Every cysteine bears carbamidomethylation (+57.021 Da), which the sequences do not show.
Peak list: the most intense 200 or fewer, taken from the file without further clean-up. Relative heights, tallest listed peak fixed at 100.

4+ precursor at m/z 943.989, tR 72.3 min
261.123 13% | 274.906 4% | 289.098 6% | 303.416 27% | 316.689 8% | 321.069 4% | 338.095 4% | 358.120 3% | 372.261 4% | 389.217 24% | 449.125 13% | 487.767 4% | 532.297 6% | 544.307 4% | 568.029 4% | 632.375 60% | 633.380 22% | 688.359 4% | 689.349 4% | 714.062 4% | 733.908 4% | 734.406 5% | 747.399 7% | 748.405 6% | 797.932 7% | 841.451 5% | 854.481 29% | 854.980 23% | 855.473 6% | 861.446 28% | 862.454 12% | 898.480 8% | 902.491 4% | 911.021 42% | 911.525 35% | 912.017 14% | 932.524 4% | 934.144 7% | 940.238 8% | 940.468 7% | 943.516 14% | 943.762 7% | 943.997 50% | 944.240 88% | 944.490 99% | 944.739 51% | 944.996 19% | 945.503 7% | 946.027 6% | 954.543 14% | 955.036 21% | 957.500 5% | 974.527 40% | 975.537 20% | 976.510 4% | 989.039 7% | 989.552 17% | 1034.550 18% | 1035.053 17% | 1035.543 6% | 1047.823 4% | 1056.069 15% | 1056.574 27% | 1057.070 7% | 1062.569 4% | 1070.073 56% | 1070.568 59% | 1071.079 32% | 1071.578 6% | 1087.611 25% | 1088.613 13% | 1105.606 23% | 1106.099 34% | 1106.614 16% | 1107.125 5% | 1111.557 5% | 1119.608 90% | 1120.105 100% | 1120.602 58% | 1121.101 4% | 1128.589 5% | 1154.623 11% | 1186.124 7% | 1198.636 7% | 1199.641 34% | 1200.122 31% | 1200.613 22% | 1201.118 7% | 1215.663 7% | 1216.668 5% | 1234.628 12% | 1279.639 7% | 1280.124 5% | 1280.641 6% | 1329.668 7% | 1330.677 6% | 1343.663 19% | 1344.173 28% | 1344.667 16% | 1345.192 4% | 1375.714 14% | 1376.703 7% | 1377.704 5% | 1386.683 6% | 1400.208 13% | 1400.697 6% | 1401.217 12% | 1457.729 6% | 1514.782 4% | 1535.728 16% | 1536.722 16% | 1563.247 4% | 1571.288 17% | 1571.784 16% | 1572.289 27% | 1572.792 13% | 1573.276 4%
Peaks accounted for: 372.26 y3+ +KPK, 632.38 y5+ +PY, 316.69 y5++, 747.40 y6+ +D, 861.45 y7+ +N, 974.53 y8+ +L, 487.77 y8++, 1087.61 y9+ +L, 544.31 y9++, 1215.66 y10+ +Q, 1375.71 y11+ +C, 688.36 y11++, 1535.73 y12+ +C, 841.45 b7+, 898.48 b8+ +G, 733.91 b13++, 797.93 b14++ +Q, 532.30 b14+++, 854.48 b15++ +L, 911.02 b16++ +L, 954.54 b17++ +S, 1034.55 b18++ +C, 1070.07 b19++ +A, 1119.61 b20++ +V, 1199.64 b21++ +C, 1279.64 b22++ +C, 1343.66 b23++ +Q, 1400.21 b24++ +L, 1571.29 b27++ +LND, 957.50 y8-NH3+, 1198.64 y10-NH3+, 1280.12 y21-NH3++, 1457.73 y25-H2O++, 902.49 b16-NH3++, 946.03 b17-NH3++, 261.12 internal PY, 289.10 internal CQ, 321.07 internal CC, 389.22 internal PYK, 449.13 internal CCQ, 633.38 y5+ isotope, 734.41 b13++ isotope, 748.41 y6+ isotope, 854.98 b15++ isotope, 862.45 y7+ isotope, 911.53 b16++ isotope, 955.04 b17++ isotope, 975.54 y8+ isotope, 1035.05 b18++ isotope, 1070.57 b19++ isotope, 1071.08 b19++ 2nd isotope, 1071.58 b19++ 3rd isotope, 1088.61 y9+ isotope, 1120.11 b20++ isotope, 1120.60 b20++ 2nd isotope, 1121.10 b20++ 3rd isotope, 1216.67 y10+ isotope, 1344.17 b23++ isotope, 1344.67 b23++ 2nd isotope, 1536.72 y12+ isotope, 1571.78 b27++ isotope, 1572.29 b27++ 2nd isotope, 1572.79 b27++ 3rd isotope
Interpretation: RIQELNSGIGELRQLLSCAVCCQLLNDPYKPK
Posterior probability: 99%
Runners-up: n/a
Chemical formula: C161H270N48O50S3 | Explained intensity: 62% | Bond coverage: 18 of 31

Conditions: Organism of origin: Drosophila virilis. Recorded for this sample: treatment: FLAG pull-down of MSL2vir-FLAG; extract: anti-FLAG affinity purification, on-bead tryptic digest. Cleaved with trypsin. MS2 spectra: HCD, acquired on Q Exactive HF.